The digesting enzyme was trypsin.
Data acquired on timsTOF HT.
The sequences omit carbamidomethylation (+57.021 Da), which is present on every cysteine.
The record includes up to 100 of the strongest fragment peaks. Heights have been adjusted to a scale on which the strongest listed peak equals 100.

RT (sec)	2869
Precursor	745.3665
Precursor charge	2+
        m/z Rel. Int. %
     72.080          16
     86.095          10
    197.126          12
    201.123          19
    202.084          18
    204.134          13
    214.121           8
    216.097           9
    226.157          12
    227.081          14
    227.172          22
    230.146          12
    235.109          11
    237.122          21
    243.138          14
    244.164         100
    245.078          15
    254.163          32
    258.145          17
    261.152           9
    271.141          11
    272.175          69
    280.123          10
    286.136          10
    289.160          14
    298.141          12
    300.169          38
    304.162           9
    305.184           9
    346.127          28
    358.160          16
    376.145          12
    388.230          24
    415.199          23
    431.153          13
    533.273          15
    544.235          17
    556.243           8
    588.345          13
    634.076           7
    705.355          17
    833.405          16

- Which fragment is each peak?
  a2 272.175, b2 300.169, b3 415.199, y6 705.355, b4 544.235, y7 833.405, int DEL 358.160, y4 533.273, imm. L/I 86.095, y2 304.162

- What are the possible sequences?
  - LWDELQATTQER, 99%

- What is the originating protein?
  Spectrin beta chain (SPTB, A0ABI8ABE0, Felis catus), residues 1360 to 1371.

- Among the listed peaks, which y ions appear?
  y2, y4, y6 and y7.